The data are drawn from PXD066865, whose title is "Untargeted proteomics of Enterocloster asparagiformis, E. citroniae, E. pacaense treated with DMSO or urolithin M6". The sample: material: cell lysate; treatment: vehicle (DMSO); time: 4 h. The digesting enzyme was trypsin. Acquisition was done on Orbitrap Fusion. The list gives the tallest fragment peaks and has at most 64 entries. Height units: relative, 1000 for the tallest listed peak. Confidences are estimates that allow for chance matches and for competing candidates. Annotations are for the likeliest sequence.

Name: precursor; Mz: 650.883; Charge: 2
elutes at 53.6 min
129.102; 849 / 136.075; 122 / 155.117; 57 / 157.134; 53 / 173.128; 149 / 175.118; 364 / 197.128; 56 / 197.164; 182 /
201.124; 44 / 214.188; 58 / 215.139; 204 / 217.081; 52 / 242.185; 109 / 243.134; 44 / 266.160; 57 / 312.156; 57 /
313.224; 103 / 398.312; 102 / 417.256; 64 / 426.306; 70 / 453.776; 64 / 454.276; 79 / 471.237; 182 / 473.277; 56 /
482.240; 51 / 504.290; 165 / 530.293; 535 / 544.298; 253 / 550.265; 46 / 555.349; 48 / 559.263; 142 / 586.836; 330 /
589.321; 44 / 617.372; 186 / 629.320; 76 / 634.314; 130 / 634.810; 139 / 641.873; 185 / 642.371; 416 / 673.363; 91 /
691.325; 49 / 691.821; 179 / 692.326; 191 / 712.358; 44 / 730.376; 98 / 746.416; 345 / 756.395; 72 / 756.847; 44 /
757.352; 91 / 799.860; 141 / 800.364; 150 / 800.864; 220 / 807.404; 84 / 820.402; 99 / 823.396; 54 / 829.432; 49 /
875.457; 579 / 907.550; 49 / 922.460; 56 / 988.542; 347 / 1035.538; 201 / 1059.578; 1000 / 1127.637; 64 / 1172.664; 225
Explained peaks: 175.118 [y1] | 417.256 [y3] | 504.290 [y4] | 617.372 [y5] | 746.416 [y6] | 875.457 [y7] | 988.542 [y8] | 1059.578 [y9] | 530.293 [y9^2+] | 1172.664 [y10] | 586.836 [y10^2+] | 242.185 [b2] | 313.224 [b3] | 426.306 [b4] | 555.349 [b5] | 214.188 [a2] | 398.312 [a4] | 641.873 [prec-18^2+] | 642.371 [prec-17^2+] | 173.128 [internal-LS-28] | 201.124 [internal-LS] | 215.139 [internal-LE-28] | 243.134 [internal-LE]
Potential peptides:
1. KIALEELSNKR [firm]
Modifications: none; Calculated monoisotopic mass: 1299.7510 Da; Matched intensity: 54%; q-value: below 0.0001